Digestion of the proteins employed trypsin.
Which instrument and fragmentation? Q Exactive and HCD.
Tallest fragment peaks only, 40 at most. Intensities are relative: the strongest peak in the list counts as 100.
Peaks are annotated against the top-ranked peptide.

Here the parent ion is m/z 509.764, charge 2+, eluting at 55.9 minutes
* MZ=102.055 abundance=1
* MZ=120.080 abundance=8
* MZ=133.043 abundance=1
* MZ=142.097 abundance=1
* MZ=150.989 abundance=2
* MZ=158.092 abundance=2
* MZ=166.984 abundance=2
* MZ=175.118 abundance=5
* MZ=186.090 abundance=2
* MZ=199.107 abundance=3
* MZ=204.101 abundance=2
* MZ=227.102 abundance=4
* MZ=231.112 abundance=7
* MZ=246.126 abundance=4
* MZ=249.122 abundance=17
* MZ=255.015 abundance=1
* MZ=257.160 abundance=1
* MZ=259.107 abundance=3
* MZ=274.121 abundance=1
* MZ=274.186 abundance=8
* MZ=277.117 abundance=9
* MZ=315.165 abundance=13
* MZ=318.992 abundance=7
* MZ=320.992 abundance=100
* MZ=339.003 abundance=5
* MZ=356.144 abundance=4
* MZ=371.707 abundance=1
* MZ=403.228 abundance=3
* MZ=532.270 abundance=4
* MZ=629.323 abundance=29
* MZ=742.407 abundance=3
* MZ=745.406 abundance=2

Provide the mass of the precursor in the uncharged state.
(m/z − 1.00728) × 2 = 1017.513 Da.

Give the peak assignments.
[(102.055, "a1"), (120.080, "imm. F"), (158.092, "y1-NH3"), (175.118, "y1"), (199.107, "int. PE-CO"), (227.102, "int. PE"), (249.122, "a2"), (257.160, "y2-NH3"), (259.107, "b2-H2O"), (274.186, "y2"), (277.117, "b2"), (315.165, "y5++"), (356.144, "int. PEE"), (371.707, "y6++"), (403.228, "y3"), (532.270, "y4"), (629.323, "y5"), (742.407, "y6")]

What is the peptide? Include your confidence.
EFIPEEVR
Confidence in the match: 99%